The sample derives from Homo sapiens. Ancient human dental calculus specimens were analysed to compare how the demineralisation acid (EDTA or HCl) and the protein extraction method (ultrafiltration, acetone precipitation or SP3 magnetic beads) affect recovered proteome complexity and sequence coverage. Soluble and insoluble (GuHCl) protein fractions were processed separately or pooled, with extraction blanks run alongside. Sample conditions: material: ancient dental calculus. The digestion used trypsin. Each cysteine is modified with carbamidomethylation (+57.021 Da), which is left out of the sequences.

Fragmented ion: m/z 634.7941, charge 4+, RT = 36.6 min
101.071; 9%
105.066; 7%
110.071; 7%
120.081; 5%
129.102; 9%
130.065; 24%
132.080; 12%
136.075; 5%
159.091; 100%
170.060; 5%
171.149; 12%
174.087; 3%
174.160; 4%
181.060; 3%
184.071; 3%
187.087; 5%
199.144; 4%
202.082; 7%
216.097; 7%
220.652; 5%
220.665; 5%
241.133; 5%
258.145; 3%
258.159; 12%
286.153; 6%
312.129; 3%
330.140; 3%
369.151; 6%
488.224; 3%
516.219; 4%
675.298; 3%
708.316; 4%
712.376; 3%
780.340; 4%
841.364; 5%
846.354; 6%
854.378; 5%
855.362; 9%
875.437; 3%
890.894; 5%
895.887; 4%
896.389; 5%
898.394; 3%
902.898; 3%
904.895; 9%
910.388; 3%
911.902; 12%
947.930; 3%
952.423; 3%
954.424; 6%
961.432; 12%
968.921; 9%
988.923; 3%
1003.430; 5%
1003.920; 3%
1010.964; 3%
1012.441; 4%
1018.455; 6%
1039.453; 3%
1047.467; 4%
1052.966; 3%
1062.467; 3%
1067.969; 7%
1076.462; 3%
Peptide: M[Oxidation]DRPLSSSAEAEEELEWQVASR
Confidence: strong, 90%
Also possible: none in contention
Mods: oxidation on M1
Chemical formula: C105H166N30O41S
Calculated mass: 2535.1547 Da
Organism: Homo sapiens
Fragment ions: imm Q = 101.071; imm W = 159.091; int. VAS = 258.145; a4 = 488.224; b4 = 516.219; y7 = 875.437; b16(2+) = 895.887; b16(2+)+i = 896.389; y17(2+) = 954.424; b9 = 961.432; b17(2+) = 988.923; y18(2+) = 1010.964; b18(2+) = 1052.966